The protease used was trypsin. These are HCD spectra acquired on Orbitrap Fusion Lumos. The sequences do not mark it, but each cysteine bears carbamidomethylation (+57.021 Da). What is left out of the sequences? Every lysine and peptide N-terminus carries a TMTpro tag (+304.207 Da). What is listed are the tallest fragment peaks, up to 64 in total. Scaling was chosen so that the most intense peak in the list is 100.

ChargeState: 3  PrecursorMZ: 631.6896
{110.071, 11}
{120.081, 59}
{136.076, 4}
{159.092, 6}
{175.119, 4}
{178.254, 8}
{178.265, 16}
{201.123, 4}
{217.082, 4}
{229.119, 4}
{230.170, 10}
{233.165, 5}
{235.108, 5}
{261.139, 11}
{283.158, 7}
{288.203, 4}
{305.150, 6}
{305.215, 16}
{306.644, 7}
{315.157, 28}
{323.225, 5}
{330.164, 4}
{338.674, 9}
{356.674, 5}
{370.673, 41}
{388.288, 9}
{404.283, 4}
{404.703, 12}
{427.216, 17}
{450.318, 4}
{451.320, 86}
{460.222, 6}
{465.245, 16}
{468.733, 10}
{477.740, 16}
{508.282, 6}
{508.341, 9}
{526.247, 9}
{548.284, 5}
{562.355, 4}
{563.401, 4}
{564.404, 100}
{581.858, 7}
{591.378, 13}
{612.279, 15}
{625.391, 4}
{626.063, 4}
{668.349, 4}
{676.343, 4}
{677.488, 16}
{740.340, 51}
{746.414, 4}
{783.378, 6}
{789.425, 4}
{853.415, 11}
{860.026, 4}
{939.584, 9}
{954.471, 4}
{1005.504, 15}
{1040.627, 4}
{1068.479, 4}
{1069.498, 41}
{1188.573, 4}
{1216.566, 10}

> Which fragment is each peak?
  451.32 y1
  564.40 y2
  677.49 y3
  939.58 y5
  1040.63 y6
  465.25 b1
  612.28 b2
  740.34 b3
  954.47 b5
  1069.50 b6
  1216.57 b7
  548.28 b2-64
  676.34 b3-64
  789.43 b4-64
  1005.50 b6-64
  1188.57 a7
  217.08 int TD
  330.16 int LTD
  120.08 F immonium
  305.22 tag ion

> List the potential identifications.
CM[Oxidation]QLTDFILK
Chance of being right: 99%

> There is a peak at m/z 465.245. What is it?
m/z 465.245, ion b1, the first residue (C), charge 1+.

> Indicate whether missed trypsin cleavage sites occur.
No site was missed.

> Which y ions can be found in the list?
y1, y2, y3, y5 and y6.